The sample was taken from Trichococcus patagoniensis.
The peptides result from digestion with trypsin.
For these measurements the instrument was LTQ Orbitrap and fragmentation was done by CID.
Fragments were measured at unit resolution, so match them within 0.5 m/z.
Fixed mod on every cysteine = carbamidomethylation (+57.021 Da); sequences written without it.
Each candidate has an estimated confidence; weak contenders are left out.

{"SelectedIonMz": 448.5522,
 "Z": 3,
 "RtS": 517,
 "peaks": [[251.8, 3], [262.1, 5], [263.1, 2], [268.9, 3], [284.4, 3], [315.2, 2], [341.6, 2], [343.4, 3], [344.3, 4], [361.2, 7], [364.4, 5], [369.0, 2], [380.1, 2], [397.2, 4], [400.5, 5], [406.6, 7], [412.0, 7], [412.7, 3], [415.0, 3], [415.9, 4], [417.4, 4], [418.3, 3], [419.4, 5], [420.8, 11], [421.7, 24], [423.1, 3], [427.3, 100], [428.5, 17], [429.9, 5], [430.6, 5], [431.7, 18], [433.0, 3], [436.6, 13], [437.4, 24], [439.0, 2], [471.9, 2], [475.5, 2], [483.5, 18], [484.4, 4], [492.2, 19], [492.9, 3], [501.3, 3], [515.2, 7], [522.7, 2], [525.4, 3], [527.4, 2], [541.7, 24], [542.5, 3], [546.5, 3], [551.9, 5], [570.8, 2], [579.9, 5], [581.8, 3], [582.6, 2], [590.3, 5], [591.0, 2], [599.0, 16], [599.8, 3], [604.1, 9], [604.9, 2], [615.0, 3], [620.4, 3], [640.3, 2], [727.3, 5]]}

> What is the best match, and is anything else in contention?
{"M[+15.9949]NVQQSDQLHK": "almost certain, 99%"}

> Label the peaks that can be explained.
- b2, 262.1
- b3, 361.2
- y3, 397.2
- y8++, 492.2
- y4, 525.4
- y9++, 541.7
- y10++, 599.0
- y5, 640.3

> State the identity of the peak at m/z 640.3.
For m/z 640.3, the assignment is y5: the last 5 residues (DQLHK), charge 1+.

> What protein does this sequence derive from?
Nuclease SbcCD subunit C (C8U37_1232, A0A2T5IBM3), residues 442 to 452.

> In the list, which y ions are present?
y3, y4, y5, y8, y9 and y10.